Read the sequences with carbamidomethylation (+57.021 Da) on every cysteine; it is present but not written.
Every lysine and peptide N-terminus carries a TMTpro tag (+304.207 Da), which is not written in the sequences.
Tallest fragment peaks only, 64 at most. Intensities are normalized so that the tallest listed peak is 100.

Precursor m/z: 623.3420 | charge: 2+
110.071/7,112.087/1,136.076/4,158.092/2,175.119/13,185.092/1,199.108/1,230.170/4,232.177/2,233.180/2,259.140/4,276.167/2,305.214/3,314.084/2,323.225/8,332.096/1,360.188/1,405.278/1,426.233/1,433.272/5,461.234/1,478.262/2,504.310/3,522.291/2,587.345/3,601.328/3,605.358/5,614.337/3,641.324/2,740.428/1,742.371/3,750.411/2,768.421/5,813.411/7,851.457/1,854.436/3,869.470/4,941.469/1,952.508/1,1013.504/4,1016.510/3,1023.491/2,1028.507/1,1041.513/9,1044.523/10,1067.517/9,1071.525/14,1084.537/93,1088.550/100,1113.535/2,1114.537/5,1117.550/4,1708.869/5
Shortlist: {"QATYTTTR": "99%"}
Share of listed intensity explained: 21%
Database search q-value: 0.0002
Peaks accounted for:
112.087 R-NH3 immonium
136.076 Y immonium
158.092 y1-NH3
175.119 y1
259.140 y2-NH3
276.167 y2
305.214 intact tag
360.188 y3-NH3
405.278 a1
433.272 b1
461.234 y4-NH3
478.262 y4
504.310 b2
587.345 b3-H2O
605.358 b3
614.337 parent-H2O^2
641.324 y5
740.428 a4
742.371 y6
750.411 b4-H2O
768.421 b4
813.411 y7
851.457 b5-H2O
869.470 b5
952.508 b6-H2O

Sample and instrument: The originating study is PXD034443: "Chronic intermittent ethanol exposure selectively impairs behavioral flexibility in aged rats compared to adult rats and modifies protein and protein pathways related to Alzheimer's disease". The biological material was derived from Rattus norvegicus. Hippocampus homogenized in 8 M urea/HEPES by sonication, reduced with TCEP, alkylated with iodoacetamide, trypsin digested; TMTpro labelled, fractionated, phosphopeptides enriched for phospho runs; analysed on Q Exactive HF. Recorded for this sample: material: hippocampus; time: aged (70 weeks old at start); tmt mix: ethanol gavage and water gavage rats; fraction: 21. Proteolysis: trypsin. Analysis was carried out on Q Exactive HF.